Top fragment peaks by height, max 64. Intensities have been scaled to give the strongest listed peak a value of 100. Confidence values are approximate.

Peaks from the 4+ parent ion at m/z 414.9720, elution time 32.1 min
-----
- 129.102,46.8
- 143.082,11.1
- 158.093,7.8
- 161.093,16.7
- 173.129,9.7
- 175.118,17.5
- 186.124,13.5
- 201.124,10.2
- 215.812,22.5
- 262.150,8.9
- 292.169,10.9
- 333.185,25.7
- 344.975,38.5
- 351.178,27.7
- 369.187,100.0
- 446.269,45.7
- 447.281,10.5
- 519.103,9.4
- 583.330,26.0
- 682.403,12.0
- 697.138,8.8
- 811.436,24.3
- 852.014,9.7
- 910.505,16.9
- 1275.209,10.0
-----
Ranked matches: {"TSNTGTGKVEVHLASR": 0.99}
Chemical formula: C68H117N23O25
Precursor mass error: -0.1 ppm
Matched intensity: 39%
Cleavages seen: 8 of 15
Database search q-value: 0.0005
Measured neutral mass: 1655.859 Da
Assigned peaks: y1 = 175.118; y2 = 262.150; y3 = 333.185; y4 = 446.269; y5 = 583.330; y5²⁺ = 292.169; y6 = 682.403; y7 = 811.436; y8 = 910.505; y1-NH3 = 158.093; a2 = 161.093

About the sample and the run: Experimental condition: material: conidial surface peptides (trypsin shaving); medium: potato dextrose agar. The proteins had been digested by trypsin. The instrument used was Q Exactive HF.